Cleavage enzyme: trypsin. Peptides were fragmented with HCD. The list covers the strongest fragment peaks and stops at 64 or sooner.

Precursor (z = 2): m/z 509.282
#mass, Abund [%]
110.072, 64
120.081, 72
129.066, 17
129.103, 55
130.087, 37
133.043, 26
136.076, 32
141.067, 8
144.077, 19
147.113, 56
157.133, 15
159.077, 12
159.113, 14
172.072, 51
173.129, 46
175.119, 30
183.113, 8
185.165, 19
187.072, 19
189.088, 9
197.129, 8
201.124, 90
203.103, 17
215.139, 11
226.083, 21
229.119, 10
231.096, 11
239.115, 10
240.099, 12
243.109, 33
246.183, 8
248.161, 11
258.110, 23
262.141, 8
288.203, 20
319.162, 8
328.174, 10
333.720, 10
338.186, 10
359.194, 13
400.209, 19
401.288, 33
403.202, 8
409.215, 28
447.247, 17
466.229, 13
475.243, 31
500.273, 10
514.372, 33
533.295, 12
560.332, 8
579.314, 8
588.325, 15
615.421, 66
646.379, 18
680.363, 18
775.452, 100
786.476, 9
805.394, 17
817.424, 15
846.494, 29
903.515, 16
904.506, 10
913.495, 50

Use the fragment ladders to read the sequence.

For precursor m/z 509.282 and charge 2+: neutral mass 1016.549 Da.

Here is the y series, read from the C-terminus and starting from water plus a proton (19.018):
y1 175.119: +156.101 = R
y2 288.203: +113.084 = L/I
y3 401.288: +113.085 = L/I
y4 514.372: +113.084 = L/I
y5 615.421: +101.049 = T
y6 775.452: +160.031 = C(+57.02)
y7 846.494: +71.042 = A
y8 903.515: +57.021 = G
Going from the last y ion to the whole peptide (MH+): 114.04 = N

b series (read from the N-terminus; start 1.007, a proton):
b2 172.072: +171.065 = a gap consistent with G + N
b3 243.109: +71.037 = A

The matched peptide is NGAC(cam)TIILR, calculated mass 1016.544 Da. Telling L from I takes more than these masses.

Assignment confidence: 0.99
Fragment ions: 133.043 (Imm-C(cam)), 144.077 (a2), 172.072 (b2), 175.119 (y1), 226.083 (b3-NH3), 243.109 (b3), 288.203 (y2), 401.288 (y3), 500.273 (parent-H2O^2), 514.372 (y4), 615.421 (y5), 775.452 (y6), 846.494 (y7), 903.515 (y8)
Likely co-fragmented peptide: RGNFLFTSESVNEGHPDK, 4+, precursor 509.25. Ions: 147.113 (y1), 262.141 (y2), 328.174 (b3), 359.194 (y3), 475.243 (b4), 588.325 (b5)